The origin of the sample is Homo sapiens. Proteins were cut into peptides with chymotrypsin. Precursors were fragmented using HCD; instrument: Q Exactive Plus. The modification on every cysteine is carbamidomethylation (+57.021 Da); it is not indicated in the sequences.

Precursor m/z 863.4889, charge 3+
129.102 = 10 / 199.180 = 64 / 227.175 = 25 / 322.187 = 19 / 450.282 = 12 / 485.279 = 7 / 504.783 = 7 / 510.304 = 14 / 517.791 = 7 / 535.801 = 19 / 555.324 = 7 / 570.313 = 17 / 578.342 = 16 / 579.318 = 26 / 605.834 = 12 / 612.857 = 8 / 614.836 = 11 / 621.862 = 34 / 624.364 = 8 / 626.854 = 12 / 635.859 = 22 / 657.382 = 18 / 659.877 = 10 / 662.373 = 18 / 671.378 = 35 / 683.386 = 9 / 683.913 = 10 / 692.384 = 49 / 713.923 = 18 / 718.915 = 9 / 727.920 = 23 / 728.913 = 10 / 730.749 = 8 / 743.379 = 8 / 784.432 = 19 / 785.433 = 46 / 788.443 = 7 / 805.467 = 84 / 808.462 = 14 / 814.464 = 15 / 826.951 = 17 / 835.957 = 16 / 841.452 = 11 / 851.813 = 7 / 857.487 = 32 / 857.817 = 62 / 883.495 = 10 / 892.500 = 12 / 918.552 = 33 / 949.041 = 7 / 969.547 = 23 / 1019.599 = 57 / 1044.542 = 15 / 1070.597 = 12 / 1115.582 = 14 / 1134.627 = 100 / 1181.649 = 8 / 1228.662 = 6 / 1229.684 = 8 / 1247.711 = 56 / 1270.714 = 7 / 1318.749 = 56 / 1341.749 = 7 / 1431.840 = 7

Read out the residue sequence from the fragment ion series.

The neutral mass is 2587.445 Da for the 3+ precursor at m/z 863.4889.

The y series is read from the C-terminus and starts from water plus a proton (19.018):
y2 322.187: +303.169 = a gap that fits F + R (order open)
y3 450.282: +128.095 = K
y4 578.342: +128.060 = Q
y5 692.384: +114.042 = N
y6 805.467: +113.083 = L/I
y7 918.552: +113.085 = L/I
y8 1019.599: +101.047 = T
y9 1134.627: +115.028 = D
y10 1247.711: +113.084 = L/I
y11 1318.749: +71.038 = A
y12 1431.840: +113.091 = L/I
MH+ - last y ion: 1156.61 = residues not identified by this step

Reading the b ions from the N-terminus, with a proton (1.007) as the start:
b2 227.175: +226.168 = tentatively L/I + L/I
b 555.324: +328.149 = residues not identified by this step
b 683.386: +128.062 = Q
b 784.432: +101.046 = T
b 841.452: +57.020 = G
b 969.547: +128.095 = K
b 1070.597: +101.050 = T
b 1270.714: +200.117 = a gap that fits L/I + S, or T + V (order open)
b 1341.749: +71.035 = A

Given the precursor mass, the b ion at 1070.597 and the y ion at 1431.840 break bonds that are 87.02 apart: S

The steps fix [gap 226.168][gap 328.149]QTGKTSLALDTLLNQK[gap 303.169], where a mass stands for residues that they leave open. L = Leu or Ile.

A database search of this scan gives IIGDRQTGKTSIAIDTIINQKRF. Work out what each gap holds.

II accounts for the 226.168 gap (calc. 226.168).
GDR accounts for the 328.149 gap (calc. 328.150).
RF accounts for the 303.169 gap (calc. 303.170).
Calculated mass 2587.445 Da; observed 2587.445 Da.

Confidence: 99%
Peak labels: a2 (199.180), b2 (227.175), y2 (322.187), y3 (450.282), b9^2+ (485.279), y8^2+ (510.304), b10^2+ (535.801), b5 (555.324), b11-H2O^2+ (570.313), y4 (578.342), b11^2+ (579.318), y10^2+ (624.364), b12-H2O^2+ (626.854), b12^2+ (635.859), y11^2+ (659.877), b13-H2O^2+ (662.373), b13^2+ (671.378), b6 (683.386), y5 (692.384), b14-H2O^2+ (718.915), b14^2+ (727.920), b7 (784.432), b15^2+ (785.433), y6-NH3 (788.443), y6 (805.467), b16-H2O^2+ (826.951), b16^2+ (835.957), b8 (841.452), precursor-H2O^3+ (857.487), precursor-NH3^3+ (857.817), b17-H2O^2+ (883.495), b17^2+ (892.500), y7 (918.552), b18^2+ (949.041), b9 (969.547), y8 (1019.599), b10 (1070.597), y9 (1134.627), y21^2+ (1181.649), y10 (1247.711), b12 (1270.714), y11 (1318.749), b13 (1341.749), y12 (1431.840)